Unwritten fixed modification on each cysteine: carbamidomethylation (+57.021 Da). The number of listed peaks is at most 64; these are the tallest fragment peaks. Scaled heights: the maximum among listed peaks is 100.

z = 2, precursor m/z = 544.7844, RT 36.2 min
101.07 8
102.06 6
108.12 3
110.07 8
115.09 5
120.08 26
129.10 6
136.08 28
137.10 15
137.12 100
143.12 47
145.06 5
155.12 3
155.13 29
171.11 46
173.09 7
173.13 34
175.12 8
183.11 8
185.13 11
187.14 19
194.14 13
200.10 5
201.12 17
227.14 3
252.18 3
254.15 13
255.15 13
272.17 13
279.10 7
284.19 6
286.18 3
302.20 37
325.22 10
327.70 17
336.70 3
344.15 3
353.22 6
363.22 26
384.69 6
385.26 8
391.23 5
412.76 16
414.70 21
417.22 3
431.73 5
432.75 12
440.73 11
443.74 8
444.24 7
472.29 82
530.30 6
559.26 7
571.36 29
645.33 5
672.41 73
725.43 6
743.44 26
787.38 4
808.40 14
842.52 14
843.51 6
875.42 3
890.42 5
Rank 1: SGK(+8.01)YDLDFK(+8.01)
Estimated confidence: 0.95
Mods: a heavy SILAC label on K3 and a heavy SILAC label on K9
Formula: C37[13C]12H73N7[15N]4O16
Share of listed intensity explained: 28%
Bonds covered: 7 of 8
Protein: Alpha-enolase (ENO1, P06733)
Protein positions: 254-262
Observed mass: 1087.554 Da
Stretches of unproven order: S1-G2
Peak labels: 137.12 [y1-H2O]; 302.20 [y2]; 155.13 [y1]; 136.08 [imm. Y]; 120.08 [imm. F]; 808.40 [y6]; 444.24 [b4]; 559.26 [b5]; 284.19 [y2-H2O]; 530.30 [y4]; 145.06 [b2]; 645.33 [y5]; 787.38 [b7]; 417.22 [y3]

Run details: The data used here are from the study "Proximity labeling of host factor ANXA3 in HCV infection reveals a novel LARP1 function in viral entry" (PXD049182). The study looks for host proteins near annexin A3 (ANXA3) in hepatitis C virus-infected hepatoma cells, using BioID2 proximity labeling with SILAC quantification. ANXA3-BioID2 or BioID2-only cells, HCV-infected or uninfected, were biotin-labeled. Experimental condition: organism: Homo sapiens; hepatitis C virus; strain: Huh7.5; material: cell lysate streptavidin pull-down; extract: biotinylated proteins, streptavidin enrichment, in-gel trypsin digest. Peptides were generated by digestion with trypsin. Instrument: Q Exactive; fragmentation: HCD.